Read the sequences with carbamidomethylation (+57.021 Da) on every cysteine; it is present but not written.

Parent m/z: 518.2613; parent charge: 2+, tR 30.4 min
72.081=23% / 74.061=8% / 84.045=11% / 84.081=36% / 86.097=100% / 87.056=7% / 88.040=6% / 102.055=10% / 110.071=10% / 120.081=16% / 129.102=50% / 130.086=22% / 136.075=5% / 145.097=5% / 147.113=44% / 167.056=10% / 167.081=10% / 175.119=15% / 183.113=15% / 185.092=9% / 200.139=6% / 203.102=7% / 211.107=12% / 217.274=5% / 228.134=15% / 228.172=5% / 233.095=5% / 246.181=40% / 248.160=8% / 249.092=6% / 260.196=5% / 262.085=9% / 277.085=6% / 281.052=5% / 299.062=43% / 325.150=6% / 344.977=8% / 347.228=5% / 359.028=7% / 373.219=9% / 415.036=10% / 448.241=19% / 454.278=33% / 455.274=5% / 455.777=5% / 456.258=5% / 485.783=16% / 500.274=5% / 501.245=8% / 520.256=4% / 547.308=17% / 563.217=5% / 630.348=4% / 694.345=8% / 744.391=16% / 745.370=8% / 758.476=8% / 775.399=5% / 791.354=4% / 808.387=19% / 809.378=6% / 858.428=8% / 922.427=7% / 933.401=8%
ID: LNNM[Oxidation]VSDVK
Est. probability: 99%
Lower-ranked matches: -
Mods: oxidation on M4
Molecular formula: C42H74N12O16S
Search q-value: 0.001
Protein match: Uncharacterized protein (PBR_1732, D8DW11)
Position in protein: 87-95
Protein's organism: Segatella baroniae
Termini: one end was not made by the enzyme
Residues whose order the peaks leave open: S6-D7
Matched peaks:
147.113 → y1+
246.181 → y2+
448.241 → y4+
547.308 → y5+
694.345 → y6+
808.387 → y7+
922.427 → y8+
228.134 → b2+
129.102 → y1-H2O+
130.086 → y1-NH3+
228.172 → y2-H2O+
630.348 → y6-CH4SO+
744.391 → y7-CH4SO+
791.354 → y7-NH3+
858.428 → y8-CH4SO+
211.107 → b2-NH3+
325.150 → b3-NH3+
200.139 → a2+
262.085 → internal NM[Oxidation]
72.081 → V immonium
84.081 → K-NH3 immonium
86.097 → L/I immonium
87.056 → N immonium
88.040 → D immonium

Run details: The sample comes from Segatella baroniae B14. Sample details: strain: B14; material: cells; medium: M2-B. The digesting enzyme was trypsin. Mass spectrometer Q Exactive HF, fragmentation HCD.